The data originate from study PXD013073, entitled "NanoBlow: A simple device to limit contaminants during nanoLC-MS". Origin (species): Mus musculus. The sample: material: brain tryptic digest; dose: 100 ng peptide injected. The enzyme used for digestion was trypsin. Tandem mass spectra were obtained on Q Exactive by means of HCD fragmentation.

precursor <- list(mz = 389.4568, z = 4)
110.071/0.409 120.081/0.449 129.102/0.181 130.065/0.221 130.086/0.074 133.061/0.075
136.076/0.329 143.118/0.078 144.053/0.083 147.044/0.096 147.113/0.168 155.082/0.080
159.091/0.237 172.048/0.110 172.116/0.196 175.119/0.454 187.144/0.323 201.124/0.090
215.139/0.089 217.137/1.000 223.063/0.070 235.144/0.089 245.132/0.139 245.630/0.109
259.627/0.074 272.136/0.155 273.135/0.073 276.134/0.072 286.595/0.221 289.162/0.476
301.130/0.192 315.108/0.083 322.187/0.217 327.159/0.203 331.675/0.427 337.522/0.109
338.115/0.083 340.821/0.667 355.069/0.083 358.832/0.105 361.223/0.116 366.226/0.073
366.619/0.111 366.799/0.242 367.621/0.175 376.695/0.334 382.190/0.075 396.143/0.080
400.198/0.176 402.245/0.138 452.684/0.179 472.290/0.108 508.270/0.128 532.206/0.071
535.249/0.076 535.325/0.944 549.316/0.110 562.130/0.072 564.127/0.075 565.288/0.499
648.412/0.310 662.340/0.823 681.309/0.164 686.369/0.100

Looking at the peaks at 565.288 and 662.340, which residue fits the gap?
gap=97.052; residue=proline (P); residue mass=97.053

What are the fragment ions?
175.12: y1; 322.19: y2; 508.27: y3; 565.29: y4; 662.34: y5; 331.68: y5^2; 400.20: b3; 245.13: b2-H2O; 382.19: b3-H2O; 235.14: a2; 110.07: Imm-H; 120.08: Imm-F; 136.08: Imm-Y; 159.09: Imm-W

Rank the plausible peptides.
#1 VYHVGSHIPGWFR, probability 0.99

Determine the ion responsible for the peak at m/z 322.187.
The ion y2 gives the peak at m/z 322.187; it corresponds to the last 2 residues (FR), charge 1+.

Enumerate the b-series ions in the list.
b3.